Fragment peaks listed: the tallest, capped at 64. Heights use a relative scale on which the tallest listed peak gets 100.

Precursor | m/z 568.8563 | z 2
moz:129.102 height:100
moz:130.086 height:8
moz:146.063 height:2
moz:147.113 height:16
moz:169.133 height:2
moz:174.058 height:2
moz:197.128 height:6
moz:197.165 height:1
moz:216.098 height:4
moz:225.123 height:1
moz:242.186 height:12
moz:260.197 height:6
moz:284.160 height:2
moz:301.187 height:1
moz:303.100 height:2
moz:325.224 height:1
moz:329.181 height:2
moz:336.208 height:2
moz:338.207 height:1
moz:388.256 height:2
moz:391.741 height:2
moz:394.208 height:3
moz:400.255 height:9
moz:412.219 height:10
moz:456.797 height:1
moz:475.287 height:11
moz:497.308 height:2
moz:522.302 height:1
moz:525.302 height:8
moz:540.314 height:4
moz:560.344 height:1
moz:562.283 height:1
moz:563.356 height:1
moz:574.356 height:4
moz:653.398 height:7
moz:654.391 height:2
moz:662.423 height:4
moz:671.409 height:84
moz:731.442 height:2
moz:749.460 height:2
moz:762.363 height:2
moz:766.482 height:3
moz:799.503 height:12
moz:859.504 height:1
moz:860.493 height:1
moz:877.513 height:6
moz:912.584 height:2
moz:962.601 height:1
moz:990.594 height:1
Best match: [Glu->pyro-Glu]-EIIKPVSQIK - 0.75
Observed mass: 1135.698 Da
Labelled peaks: y1 +K 147.113, y2 +I 260.197, y3 +Q 388.256, y4 +S 475.287, y5 +V 574.356, y6 +P 671.409, y6²⁺ 336.208, y7 +K 799.503, y7²⁺ 400.255, y8 +I 912.584, y8²⁺ 456.797, b2 +[Glu->pyro-Glu]-EI 225.123, b3 +I 338.207, b5 +KP 563.356, b6 +V 662.423, b7 +S 749.460, b8 +Q 877.513, b9 +I 990.594, y1-H2O 129.102, y1-NH3 130.086, y2-H2O 242.186, y6-H2O 653.398, y7-NH3²⁺ 391.741, b7-H2O 731.442, b8-H2O 859.504, b8-NH3 860.493, a2 197.128, a9 962.601, parent-NH3²⁺ 560.344, int(SQ) 216.098, int(PVS) 284.160, int(KPV) 325.224, int(SQI) 329.181, int(PVSQ) 412.219, int(PVSQI) 525.302

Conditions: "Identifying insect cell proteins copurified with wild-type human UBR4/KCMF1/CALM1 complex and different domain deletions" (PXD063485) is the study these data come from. The sample was taken from Trichoplusia ni. Experimental condition: strain: High Five cells; material: purified recombinant human UBR4/KCMF1/CALM1 complex with copurified insect proteins; extract: HisTrap affinity and size-exclusion purification. For digestion, trypsin was used. MS/MS on Orbitrap Exploris 480, fragmentation by HCD.